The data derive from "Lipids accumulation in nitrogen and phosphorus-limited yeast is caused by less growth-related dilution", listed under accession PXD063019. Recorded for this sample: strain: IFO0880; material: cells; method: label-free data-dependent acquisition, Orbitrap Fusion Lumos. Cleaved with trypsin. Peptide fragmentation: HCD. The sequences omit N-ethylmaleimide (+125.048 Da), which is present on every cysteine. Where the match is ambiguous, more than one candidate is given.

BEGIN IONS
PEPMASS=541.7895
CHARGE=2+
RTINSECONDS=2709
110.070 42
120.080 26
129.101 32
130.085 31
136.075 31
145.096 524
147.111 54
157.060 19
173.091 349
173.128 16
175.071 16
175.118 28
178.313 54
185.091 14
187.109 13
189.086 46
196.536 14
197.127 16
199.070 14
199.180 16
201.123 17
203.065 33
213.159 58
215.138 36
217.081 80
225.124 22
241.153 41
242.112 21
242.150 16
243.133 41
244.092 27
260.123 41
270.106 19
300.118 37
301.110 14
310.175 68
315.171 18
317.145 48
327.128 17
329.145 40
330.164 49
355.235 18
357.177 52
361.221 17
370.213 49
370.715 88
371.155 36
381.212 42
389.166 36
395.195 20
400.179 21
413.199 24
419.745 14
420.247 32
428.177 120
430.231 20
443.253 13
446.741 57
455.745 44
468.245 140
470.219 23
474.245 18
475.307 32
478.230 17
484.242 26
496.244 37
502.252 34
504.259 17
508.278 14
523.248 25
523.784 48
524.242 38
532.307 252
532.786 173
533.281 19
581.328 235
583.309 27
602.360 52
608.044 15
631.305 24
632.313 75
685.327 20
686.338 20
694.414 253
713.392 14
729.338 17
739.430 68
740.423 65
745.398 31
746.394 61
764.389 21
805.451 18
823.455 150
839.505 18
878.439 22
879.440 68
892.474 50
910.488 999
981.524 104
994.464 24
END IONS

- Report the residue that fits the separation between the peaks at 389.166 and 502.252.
  Delta = 113.086; match: leucine or isoleucine (L/I) (residue mass 113.084).

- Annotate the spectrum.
  147.111: y1 +K
310.175: y2 +Y
381.212: y3 +A
468.245: y4 +S
581.328: y5 +L
694.414: y6 +I
823.455: y7 +E
910.488: y8 +S
455.745: y8++
981.524: y9 +A
173.091: b2 +TA
260.123: b3 +S
389.166: b4 +E
502.252: b5 +I
129.101: y1-H2O
130.085: y1-NH3
805.451: y7-H2O
892.474: y8-H2O
446.741: y8-H2O++
242.112: b3-H2O
371.155: b4-H2O
484.242: b5-H2O
145.096: a2
532.786: precursor-H2O++
533.281: precursor-NH3++
173.128: int. LS-CO
189.086: int. SE-CO
199.070: int. SE-H2O
201.123: int. LS
215.138: int. EI-CO
217.081: int. SE
225.124: int. EI-H2O
243.133: int. EI
330.164: int. SEI
136.075: immonium Y

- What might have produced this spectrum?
  TASEILSAYK (confidence 99%)